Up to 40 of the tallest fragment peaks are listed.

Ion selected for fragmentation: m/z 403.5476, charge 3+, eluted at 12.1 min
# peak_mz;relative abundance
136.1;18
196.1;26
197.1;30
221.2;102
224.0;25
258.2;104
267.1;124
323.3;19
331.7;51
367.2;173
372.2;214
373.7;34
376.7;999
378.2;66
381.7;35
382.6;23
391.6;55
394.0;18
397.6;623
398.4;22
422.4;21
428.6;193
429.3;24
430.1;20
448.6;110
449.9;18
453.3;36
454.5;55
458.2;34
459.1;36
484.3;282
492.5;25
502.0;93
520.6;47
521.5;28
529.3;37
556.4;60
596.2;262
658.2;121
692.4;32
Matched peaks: 136.1 Y immonium | 224.0 b2-H2O | 258.2 y2-H2O | 267.1 y4(2+) | 331.7 y5(2+) | 367.2 y6(2+) | 397.6 prec-H2O(3+) | 448.6 y7(2+) | 484.3 y8(2+) | 529.3 b5-H2O
Peptide matches:
- QIAYAEEKTR: 99%
Modifications: none
Elemental formula: C52H85N15O18
Mass error: +1.0 ppm
Intensity explained: 36%
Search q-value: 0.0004
Protein match: Ribonucleoside-triphosphate reductase class III catalytic subunit (C8U37_11194, A0A2T5IJN1)
Residues: 282-291
Organism: Trichococcus patagoniensis
Neutral mass: 1207.621 Da
Stretches of unproven order: Q1-I2, E7-R10

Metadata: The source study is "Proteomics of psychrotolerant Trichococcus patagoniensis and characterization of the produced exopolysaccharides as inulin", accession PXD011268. Biological source: Trichococcus patagoniensis. Conditions of this sample: strain: DSM 18806T; material: cells; treatment: growth at 30 °C; extract: French press lysate, in-gel tryptic digest; fraction: gel slice a. Protease used: trypsin. MS2 spectra: CID, acquired on LTQ Orbitrap. Fragments were measured at unit resolution, so match them within 0.5 m/z.